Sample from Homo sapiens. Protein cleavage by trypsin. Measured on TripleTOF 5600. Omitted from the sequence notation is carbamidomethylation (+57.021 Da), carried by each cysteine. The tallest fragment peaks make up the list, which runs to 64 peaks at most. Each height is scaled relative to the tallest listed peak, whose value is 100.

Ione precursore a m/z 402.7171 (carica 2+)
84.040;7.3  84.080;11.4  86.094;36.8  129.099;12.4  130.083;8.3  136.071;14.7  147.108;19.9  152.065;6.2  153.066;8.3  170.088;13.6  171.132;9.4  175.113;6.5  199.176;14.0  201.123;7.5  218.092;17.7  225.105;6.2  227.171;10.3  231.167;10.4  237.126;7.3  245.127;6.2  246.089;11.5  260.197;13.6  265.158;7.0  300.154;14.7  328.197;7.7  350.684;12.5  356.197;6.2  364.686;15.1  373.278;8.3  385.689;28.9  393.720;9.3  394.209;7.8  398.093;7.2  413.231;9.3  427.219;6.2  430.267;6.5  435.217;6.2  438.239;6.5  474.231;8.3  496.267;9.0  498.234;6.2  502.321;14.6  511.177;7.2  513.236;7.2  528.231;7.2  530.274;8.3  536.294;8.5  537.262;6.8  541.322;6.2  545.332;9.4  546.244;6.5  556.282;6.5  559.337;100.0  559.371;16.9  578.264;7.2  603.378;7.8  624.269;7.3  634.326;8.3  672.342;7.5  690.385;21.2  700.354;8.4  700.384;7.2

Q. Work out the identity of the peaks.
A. 260.197 y2 +LK, 373.278 y3 +I, 502.321 y4 +E, 559.337 y5 +G, 690.385 y6 +M, 246.089 b2 +NM, 130.083 y1-NH3, 541.322 y5-H2O, 218.092 a2, 393.720 prec-H2O 2+, 394.209 prec-NH3 2+, 300.154 GEI internal, 84.080 K-NH3 immonium, 86.094 L/I immonium

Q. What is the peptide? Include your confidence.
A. NMGEILK - very high

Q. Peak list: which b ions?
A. b2.

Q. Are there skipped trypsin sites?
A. No, none.